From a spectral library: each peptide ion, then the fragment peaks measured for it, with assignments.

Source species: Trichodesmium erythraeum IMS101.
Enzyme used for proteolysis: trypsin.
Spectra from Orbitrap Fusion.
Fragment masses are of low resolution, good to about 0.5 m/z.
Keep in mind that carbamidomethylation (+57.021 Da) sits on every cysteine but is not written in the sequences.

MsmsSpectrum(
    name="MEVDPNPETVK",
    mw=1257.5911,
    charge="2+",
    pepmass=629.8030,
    msms={
    784.35: (10000, "y7+"),
    573.32: (5806, "y5+"),
    261.07: (5425, "b2+"),
    233.10: (5317, "a2+"),
    785.34: (3606, "y7+ isotope"),
    899.36: (2169, "y8+"),
    188.10: 1860,
    998.43: (1729, "y9+"),
    392.67: (1177, "y7++"),
    574.28: (1115, "y5+ isotope"),
    999.50: (979, "y9+ isotope"),
    900.40: (977, "y8+ isotope"),
    212.07: 863,
    347.17: (778, "y3+"),
    687.28: (714, "y6+"),
    539.20: 682,
    328.12: 646,
    620.27: 639,
    427.21: 622,
    1127.53: (617, "y10+"),
    438.12: 583,
    521.18: 564,
    393.14: 529,
    310.07: 482,
    786.36: 474,
    766.34: 463,
    215.07: 461,
    326.05: 421,
    234.04: 421,
    360.12: (410, "b3+"),
    262.12: 407,
    201.11: 399,
    409.08: 397,
    523.21: 397,
    170.04: 395,
    555.28: (395, "y5-H2O+"),
    735.26: 384,
    901.35: 380,
    244.00: (366, "b2-NH3+"),
    475.14: (363, "b4+")
}
)
ID confidence: firm

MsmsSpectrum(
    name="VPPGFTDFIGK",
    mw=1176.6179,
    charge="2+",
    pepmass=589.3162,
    msms={
    981.40: (10000, "y9+"),
    539.69: (8438, "y10++"),
    540.19: 5522,
    982.37: (5474, "y9+ isotope"),
    491.16: (4111, "y9++"),
    169.06: (3928, "a2+"),
    204.06: (3699, "y2+"),
    518.12: 3335,
    884.36: (3196, "y8+"),
    197.09: (2805, "b2+"),
    500.18: 2385,
    615.16: 2220,
    665.19: 2159,
    464.23: (2048, "y4+"),
    762.24: 1637,
    491.63: 1593,
    875.28: 1528,
    579.20: (1471, "y5+"),
    680.27: (1449, "y6+"),
    778.26: 1393,
    750.28: 1371,
    472.18: 1116,
    454.18: 1114,
    885.37: (1055, "y8+ isotope"),
    803.27: 1008,
    129.12: (978, "y1-H2O+"),
    637.21: 945,
    130.20: 928,
    827.33: (914, "y7+"),
    666.19: 890,
    734.32: 869,
    647.25: 861,
    155.05: 857,
    187.07: (820, "y2-NH3+"),
    403.15: 812,
    519.15: 803,
    364.03: 798,
    186.06: (773, "y2-H2O+"),
    302.06: 767,
    482.14: (759, "y9-H2O++")
}
)
ID confidence: firm

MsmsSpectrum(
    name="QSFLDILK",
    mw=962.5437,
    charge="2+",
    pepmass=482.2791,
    msms={
    573.15: (10000, "b5-H2O+"),
    146.99: (6211, "y1+"),
    574.17: 5952,
    260.14: (3745, "y2+"),
    130.13: 3555,
    601.29: (3425, "y5+"),
    488.22: (3103, "y4+"),
    126.54: 2559,
    377.11: 2351,
    228.98: 2321,
    748.38: (2236, "y6+"),
    376.14: 2195,
    128.97: (2162, "y1-H2O+"),
    198.07: (2119, "b2-H2O+"),
    136.06: 2083,
    489.17: 2053,
    171.02: 2052,
    686.36: (1993, "b6-H2O+"),
    432.11: 1948,
    345.00: (1903, "b3-H2O+"),
    463.09: 1870,
    342.08: 1699,
    233.08: 1674,
    473.11: (1532, "precursor-H2O++"),
    602.29: (1528, "y5+ isotope"),
    173.06: 1509,
    459.06: (1407, "b4-NH3+"),
    346.14: 1333,
    373.19: (1307, "y3+"),
    201.08: 1287,
    475.13: 1254,
    198.99: 1224,
    430.18: 1181,
    474.26: 1172,
    749.20: (1172, "y6+ isotope"),
    293.17: 1163,
    291.05: 1144,
    558.24: 1049,
    137.13: 1021,
    450.27: 1011
}
)
ID confidence: firm

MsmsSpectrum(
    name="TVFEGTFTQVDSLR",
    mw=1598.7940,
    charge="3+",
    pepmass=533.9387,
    msms={
    136.06: 10000,
    173.04: (9902, "a2+"),
    589.19: (7388, "y5+"),
    622.26: 4951,
    490.20: (4817, "y4+"),
    717.31: (4480, "y6+"),
    277.05: 3635,
    375.15: (3594, "y3+"),
    175.06: (3245, "y1+"),
    509.17: 3206,
    651.30: 2986,
    389.15: 2839,
    818.30: (2330, "y7+"),
    814.37: 2317,
    201.01: (2253, "b2+"),
    590.23: (2217, "y5+ isotope"),
    327.10: 2206,
    488.17: 2054,
    624.21: 2019,
    718.24: (1912, "y6+ isotope"),
    258.10: 1907,
    390.13: 1844,
    700.24: (1840, "y12++ or y6-NH3+"),
    288.10: (1738, "y2+"),
    358.12: (1698, "y3-NH3+"),
    129.06: 1615,
    491.17: (1595, "y4+ isotope"),
    435.96: 1542,
    819.35: (1456, "y7+ isotope"),
    489.12: 1444,
    1123.50: (1432, "y10+"),
    1106.52: 1400,
    398.10: 1371,
    652.32: 1320,
    452.17: 1307,
    1124.56: (1263, "y10+ isotope"),
    230.06: 1260,
    785.34: 1229,
    525.18: (1225, "y9-NH3++ or y9-H2O++"),
    284.16: 1197
}
)
ID confidence: firm

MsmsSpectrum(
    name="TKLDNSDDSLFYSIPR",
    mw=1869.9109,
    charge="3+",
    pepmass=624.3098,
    msms={
    635.22: (10000, "y5+"),
    472.17: (6606, "y4+"),
    782.33: (5996, "y6+"),
    473.21: 4111,
    636.26: (3936, "y5+ isotope"),
    783.30: (3779, "y6+ isotope"),
    136.02: (3501, "immonium Y"),
    255.10: (2708, "y2-NH3+"),
    272.09: (2693, "y2+"),
    185.08: 1766,
    385.15: (1724, "y3+"),
    175.04: (1570, "y1+"),
    581.54: 1547,
    1090.42: 1454,
    283.08: 1384,
    637.23: 1356,
    1043.44: 1298,
    958.34: (1278, "b9-H2O+"),
    976.25: (1270, "b9+"),
    784.33: 1267,
    173.15: 1261,
    581.88: 1254,
    581.16: 1203,
    1089.39: (1166, "b10+"),
    582.26: 1165,
    527.28: 997,
    602.49: 986,
    466.16: 976,
    603.24: 962,
    251.09: 958,
    555.22: (938, "b5-NH3+"),
    602.92: 921,
    545.20: (920, "b10++"),
    603.59: 916,
    230.06: (883, "b2+"),
    729.81: 877,
    959.30: (862, "b9-H2O+ isotope"),
    156.89: 858,
    529.65: 847,
    128.83: 840
}
)
ID confidence: firm